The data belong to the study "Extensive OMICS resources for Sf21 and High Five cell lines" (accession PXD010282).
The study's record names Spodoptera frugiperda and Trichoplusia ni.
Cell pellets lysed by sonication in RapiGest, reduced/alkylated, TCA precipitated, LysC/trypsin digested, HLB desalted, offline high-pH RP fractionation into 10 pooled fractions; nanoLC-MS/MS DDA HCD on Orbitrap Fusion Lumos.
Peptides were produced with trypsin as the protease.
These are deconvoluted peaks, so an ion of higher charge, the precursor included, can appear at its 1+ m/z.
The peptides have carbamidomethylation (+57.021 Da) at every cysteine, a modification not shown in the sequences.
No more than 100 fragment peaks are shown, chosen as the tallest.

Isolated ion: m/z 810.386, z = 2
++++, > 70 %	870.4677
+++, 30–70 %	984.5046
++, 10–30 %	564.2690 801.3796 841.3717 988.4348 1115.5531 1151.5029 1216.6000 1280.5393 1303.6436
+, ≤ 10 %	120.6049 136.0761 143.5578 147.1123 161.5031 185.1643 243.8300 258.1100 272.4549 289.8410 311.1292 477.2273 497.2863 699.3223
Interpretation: QSTSTMNPENLIER 0.90
Mods: none; Explained intensity: 60%; Bonds covered: 5 of 13; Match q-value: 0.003; Protein match: RNA-binding protein 41-like (LOC113500357, A0A7E5W8X2); Precursor neutral mass: 1618.757 Da
Identified fragments:
prec-H2O(2+) 801.3796
y7 870.4677
y8 984.5046
y9 1115.5531
y10 1216.6000
y11 1303.6436